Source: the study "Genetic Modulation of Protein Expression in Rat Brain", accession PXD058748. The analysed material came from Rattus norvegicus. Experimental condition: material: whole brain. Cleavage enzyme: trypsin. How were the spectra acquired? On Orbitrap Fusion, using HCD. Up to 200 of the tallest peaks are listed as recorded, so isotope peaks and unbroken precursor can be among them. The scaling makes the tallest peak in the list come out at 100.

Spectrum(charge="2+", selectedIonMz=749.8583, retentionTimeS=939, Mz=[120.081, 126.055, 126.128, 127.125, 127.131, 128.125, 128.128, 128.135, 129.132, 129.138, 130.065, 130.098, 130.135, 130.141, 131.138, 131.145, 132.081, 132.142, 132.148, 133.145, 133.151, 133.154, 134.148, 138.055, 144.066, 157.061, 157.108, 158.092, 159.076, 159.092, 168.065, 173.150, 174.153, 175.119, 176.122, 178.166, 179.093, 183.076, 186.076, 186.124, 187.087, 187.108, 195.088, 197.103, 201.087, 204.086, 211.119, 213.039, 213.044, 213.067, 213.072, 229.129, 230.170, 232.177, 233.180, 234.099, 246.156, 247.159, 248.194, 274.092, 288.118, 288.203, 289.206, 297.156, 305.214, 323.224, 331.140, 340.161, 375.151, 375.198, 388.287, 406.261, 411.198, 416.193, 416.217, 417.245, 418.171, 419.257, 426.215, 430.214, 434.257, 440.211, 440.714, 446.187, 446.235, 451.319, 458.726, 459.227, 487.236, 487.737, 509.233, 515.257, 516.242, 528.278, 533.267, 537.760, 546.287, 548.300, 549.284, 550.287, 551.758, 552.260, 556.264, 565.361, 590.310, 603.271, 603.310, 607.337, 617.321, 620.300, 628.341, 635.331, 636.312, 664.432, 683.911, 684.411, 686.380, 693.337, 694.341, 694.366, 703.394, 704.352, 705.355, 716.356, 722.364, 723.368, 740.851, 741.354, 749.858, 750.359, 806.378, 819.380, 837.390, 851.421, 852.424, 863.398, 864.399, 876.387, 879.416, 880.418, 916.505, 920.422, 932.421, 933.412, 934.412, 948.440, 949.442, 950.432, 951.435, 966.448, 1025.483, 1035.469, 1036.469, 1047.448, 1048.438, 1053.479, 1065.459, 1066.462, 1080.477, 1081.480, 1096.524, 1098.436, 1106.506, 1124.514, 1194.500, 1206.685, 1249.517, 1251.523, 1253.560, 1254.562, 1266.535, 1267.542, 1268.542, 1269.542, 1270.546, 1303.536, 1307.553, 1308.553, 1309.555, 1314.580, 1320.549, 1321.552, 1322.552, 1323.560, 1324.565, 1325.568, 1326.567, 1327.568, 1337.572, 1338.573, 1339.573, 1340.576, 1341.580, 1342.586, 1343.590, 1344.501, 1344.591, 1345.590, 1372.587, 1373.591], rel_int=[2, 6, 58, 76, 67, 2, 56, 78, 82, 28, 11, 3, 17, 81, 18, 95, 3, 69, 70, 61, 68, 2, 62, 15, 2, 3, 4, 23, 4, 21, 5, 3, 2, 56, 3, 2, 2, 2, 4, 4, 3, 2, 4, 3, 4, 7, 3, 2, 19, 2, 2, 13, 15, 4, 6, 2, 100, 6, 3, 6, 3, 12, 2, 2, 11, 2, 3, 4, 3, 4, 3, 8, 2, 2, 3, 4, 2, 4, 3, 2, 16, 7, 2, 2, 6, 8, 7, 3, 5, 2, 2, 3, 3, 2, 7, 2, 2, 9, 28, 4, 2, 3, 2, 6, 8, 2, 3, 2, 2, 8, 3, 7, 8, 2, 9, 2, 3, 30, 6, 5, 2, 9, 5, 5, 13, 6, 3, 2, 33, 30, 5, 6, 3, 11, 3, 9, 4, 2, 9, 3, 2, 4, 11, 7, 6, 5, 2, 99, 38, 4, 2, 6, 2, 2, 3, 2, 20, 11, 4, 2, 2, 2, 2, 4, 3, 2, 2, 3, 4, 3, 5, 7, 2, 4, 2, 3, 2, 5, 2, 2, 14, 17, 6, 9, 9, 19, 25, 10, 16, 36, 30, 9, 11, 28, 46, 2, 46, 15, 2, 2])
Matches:
1. (+304.21)-EDSGWSSAEAR [almost certain]
Mods: a TMTpro tag on the N-terminus
Molecular formula: C56[13C]7H96N16[15N]2O24
Theoretical neutral mass: 1497.7020 Da
Matched intensity: 69%
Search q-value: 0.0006
Protein: Kinase suppressor of ras 1 (Ksr1, A0A8I6AAT0)
Protein's organism: Rattus norvegicus
Measured neutral mass: 1497.702 Da
Order not shown by the fragments: none
Assigned peaks: {"126.128": "reporter ion", "127.125": "reporter ion", "127.131": "reporter ion", "128.125": "reporter ion", "128.128": "reporter ion", "128.135": "reporter ion", "129.132": "reporter ion", "129.138": "reporter ion", "130.135": "reporter ion", "130.141": "reporter ion", "131.138": "reporter ion", "131.145": "reporter ion", "132.142": "reporter ion", "132.148": "reporter ion", "133.145": "reporter ion", "133.151": "reporter ion", "133.154": "reporter ion", "134.148": "reporter ion", "157.108": "y1-H2O", "158.092": "y1-NH3", "159.076": "SA internal", "159.092": "imm. W", "175.119": "y1", "176.122": "y1 isotope", "183.076": "AE-H2O internal", "201.087": "AE internal", "229.129": "y2-NH3", "246.156": "y2", "247.159": "y2 isotope", "288.118": "SAE internal", "305.214": "intact tag", "331.140": "SGW internal", "375.151": "SSAE internal", "375.198": "y3", "406.261": "a1", "418.171": "SGWS internal", "434.257": "b1", "446.235": "y4", "515.257": "y5-H2O", "516.242": "y5-NH3", "533.267": "y5", "549.284": "b2", "550.287": "b2 isotope", "603.271": "y6-NH3", "620.300": "y6", "636.312": "b3", "693.337": "b4", "694.341": "b4 isotope", "740.851": "precursor-H2O 2+", "741.354": "precursor-H2O 2+ isotope", "749.858": "precursor 2+", "750.359": "precursor 2+ isotope", "806.378": "y7", "851.421": "a5", "852.424": "a5 isotope", "863.398": "y8", "864.399": "y8 isotope", "879.416": "b5", "880.418": "b5 isotope", "932.421": "y9-H2O", "933.412": "y9-NH3", "934.412": "y9-NH3 isotope", "948.440": "b6-H2O", "949.442": "b6-H2O isotope", "950.432": "y9", "951.435": "y9 isotope", "966.448": "b6", "1025.483": "a7", "1035.469": "b7-H2O", "1036.469": "b7-H2O isotope", "1047.448": "y10-H2O", "1048.438": "y10-NH3", "1053.479": "b7", "1065.459": "y10", "1066.462": "y10 isotope", "1096.524": "a8", "1106.506": "b8-H2O", "1124.514": "b8", "1253.560": "b9", "1254.562": "b9 isotope"}